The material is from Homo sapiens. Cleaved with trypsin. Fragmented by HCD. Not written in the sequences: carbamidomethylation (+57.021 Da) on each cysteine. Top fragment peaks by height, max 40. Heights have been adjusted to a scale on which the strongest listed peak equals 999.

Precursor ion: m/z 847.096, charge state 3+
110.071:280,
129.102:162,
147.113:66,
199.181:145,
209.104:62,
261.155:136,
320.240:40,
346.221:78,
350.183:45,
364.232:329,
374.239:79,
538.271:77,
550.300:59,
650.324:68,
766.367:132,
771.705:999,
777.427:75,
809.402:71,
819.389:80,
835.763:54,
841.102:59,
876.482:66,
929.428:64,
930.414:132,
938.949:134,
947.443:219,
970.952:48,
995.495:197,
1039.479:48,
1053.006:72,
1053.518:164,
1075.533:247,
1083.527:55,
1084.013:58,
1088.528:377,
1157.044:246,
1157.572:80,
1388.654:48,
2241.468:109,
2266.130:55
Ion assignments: 147.113 is y1 +K, 261.155 is y2 +N, 374.239 is y3 +L, 819.389 is y7, 947.443 is y8 +Q, 1075.533 is y9 +K, 538.271 is y9²⁺, 938.949 is y16²⁺, 995.495 is y17²⁺ +I, 1053.006 is y18²⁺ +D, 1088.528 is y19²⁺ +A, 1157.044 is y20²⁺ +H, 771.705 is y20³⁺, 809.402 is y21³⁺ +I, 364.232 is b3 +LIH, 550.300 is b5 +AD, 777.427 is b7 +IN, 876.482 is b8 +V, 1083.527 is b19²⁺, 129.102 is y1-H2O, 929.428 is y8-H2O, 930.414 is y8-NH3, 346.221 is b3-H2O, 199.181 is a2, 841.102 is p-H2O³⁺, 209.104 is HA internal, 110.071 is imm(H)
Likeliest peptide: LIHADINVMENTIKQSENDLNK
Est. probability: 0.99
Mods: none
Chemical formula: C107H179N31O38S
Bond coverage: 14 of 21
Protein: Zinc finger C4H2 domain-containing protein (ZC4H2, Q9NQZ6)
Species: Homo sapiens
Measured neutral mass: 2538.266 Da
Residues whose order the peaks leave open: M9-I13, S16-D19